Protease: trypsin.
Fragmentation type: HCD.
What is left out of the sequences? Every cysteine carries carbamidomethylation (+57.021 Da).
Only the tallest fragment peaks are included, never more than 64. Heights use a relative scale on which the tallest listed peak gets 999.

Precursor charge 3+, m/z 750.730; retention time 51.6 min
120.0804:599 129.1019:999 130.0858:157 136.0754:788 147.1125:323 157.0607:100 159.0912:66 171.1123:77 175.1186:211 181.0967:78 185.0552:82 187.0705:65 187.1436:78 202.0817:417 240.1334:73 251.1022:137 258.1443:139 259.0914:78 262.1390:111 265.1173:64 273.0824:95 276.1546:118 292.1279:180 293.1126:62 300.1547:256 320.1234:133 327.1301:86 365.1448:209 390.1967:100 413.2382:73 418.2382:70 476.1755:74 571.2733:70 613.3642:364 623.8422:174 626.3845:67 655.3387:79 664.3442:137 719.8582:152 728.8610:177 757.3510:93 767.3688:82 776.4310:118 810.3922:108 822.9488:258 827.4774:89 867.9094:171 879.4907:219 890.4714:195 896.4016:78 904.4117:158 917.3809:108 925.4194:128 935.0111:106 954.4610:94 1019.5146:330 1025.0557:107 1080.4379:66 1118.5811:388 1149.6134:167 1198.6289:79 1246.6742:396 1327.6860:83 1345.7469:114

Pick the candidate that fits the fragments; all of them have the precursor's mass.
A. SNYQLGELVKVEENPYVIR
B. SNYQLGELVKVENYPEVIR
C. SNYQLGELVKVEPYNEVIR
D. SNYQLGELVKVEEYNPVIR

The answer is SNYQLGELVKVENYPEVIR, option B. Ion types: b and y; matched: 12 for A, 14 for B, 12 for C and 12 for D.

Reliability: 0.99
Fragment ions: {"Y immonium": 136.0754, "internal LG": 171.1123, "y1": 175.1186, "b2-NH3": 185.0552, "internal GE": 187.0705, "b2": 202.0817, "internal YQ": 292.1279, "internal LGE": 300.1547, "b3": 365.1448, "internal LGEL": 413.2382, "b4-NH3": 476.1755, "y5": 613.3642, "y10²⁺": 623.8422, "y6": 776.4310, "y14²⁺": 822.9488, "y15²⁺": 879.4907, "y7": 890.4714, "y16-NH3²⁺": 935.0111, "y8": 1019.5146, "y17²⁺": 1025.0557, "y9": 1118.5811, "y10": 1246.6742, "y11": 1345.7469}